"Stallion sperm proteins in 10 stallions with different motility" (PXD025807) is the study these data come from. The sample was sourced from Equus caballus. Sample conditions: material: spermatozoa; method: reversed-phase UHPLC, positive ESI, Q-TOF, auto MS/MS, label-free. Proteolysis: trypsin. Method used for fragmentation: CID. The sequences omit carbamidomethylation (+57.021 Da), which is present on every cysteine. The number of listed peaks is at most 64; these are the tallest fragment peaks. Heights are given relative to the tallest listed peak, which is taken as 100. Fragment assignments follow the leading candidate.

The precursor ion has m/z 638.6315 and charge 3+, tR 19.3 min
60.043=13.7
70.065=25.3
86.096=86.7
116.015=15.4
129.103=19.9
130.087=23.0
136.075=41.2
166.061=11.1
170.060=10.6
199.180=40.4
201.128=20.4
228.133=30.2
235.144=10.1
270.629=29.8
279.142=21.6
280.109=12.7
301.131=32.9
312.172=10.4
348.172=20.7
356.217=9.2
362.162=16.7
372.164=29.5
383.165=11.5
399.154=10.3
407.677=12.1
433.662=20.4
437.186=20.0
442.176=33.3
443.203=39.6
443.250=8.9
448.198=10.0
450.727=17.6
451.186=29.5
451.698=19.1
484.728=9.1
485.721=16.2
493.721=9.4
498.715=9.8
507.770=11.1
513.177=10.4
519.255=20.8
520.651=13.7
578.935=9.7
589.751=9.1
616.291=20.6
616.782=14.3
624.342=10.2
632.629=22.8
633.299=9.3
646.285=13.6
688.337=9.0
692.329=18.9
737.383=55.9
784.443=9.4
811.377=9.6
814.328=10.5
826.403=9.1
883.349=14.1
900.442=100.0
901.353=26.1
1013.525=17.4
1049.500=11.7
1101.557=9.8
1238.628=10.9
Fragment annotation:
y(5)^2+	312.172
y(6) +N	737.383
y(7) +Y	900.442
y(7)^2+	450.727
y(8) +I	1013.525
b(2) +YH	301.131
b(3) +A	372.164
b(4) +A	443.203
b(5)^2+ +P	270.629
b(7) +CN	814.328
b(7)^2+	407.677
b(8) +S	901.353
b(8)^2+	451.186
b(11)^2+ +IYN	646.285
y(1)-H2O	129.103
y(1)-NH3	130.087
b(7)-NH3^2+	399.154
b(8)-H2O	883.349
b(8)-H2O^2+	442.176
b(9)-H2O^2+	498.715
p-H2O^3+	632.629
internal-NI	228.133
P immonium	70.065
L/I immonium	86.096
Y immonium	136.075
Top hit: YHAAPCNSIYNISFEK (prob. 99%)
Formula: C86H124N22O26S
Calculated mass: 1912.8778 Da
Mass error: -2.7 ppm
Intensity explained: 58%
Neutral mass: 1912.873 Da
Order not shown by the fragments: Y1-H2, C6-N7, I12-K16